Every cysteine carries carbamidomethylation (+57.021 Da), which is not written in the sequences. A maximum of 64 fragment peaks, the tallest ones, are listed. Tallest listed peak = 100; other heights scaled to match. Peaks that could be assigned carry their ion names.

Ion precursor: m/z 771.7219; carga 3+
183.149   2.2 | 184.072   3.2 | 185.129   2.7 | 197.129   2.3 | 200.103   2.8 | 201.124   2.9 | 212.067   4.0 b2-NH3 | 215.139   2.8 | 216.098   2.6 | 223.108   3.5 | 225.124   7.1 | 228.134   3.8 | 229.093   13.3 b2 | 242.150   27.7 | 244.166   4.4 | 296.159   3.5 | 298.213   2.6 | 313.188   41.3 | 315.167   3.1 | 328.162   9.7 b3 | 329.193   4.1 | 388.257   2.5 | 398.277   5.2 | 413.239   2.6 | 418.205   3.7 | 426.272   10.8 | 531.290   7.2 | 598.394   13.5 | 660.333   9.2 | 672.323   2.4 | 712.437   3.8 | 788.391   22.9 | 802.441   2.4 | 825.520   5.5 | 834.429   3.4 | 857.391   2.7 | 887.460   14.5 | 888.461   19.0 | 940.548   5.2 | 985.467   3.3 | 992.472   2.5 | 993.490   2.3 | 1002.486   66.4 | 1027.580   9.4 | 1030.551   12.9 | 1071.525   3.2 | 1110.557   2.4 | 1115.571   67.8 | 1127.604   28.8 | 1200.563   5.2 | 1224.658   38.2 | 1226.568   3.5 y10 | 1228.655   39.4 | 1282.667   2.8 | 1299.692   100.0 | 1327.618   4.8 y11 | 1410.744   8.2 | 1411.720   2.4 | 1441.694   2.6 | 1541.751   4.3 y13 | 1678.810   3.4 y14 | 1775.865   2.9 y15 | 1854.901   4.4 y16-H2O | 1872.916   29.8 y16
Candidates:
  NNVLPPHTLTSEENFSTWVK: probable, 90%
PTMs: none
Elemental formula: C104H157N27O33
Intensity explained: 11%
Observed mass: 2312.144 Da
Order not shown by the fragments: T8-L9, S11-K20

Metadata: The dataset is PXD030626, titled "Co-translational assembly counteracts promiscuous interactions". Sample from Saccharomyces cerevisiae. Sample details: material: affinity pull-down eluate. Protease for the digest: trypsin. The mass spectrometer was Orbitrap Fusion Lumos. The software merged each recognised isotope cluster into one peak at charge 1.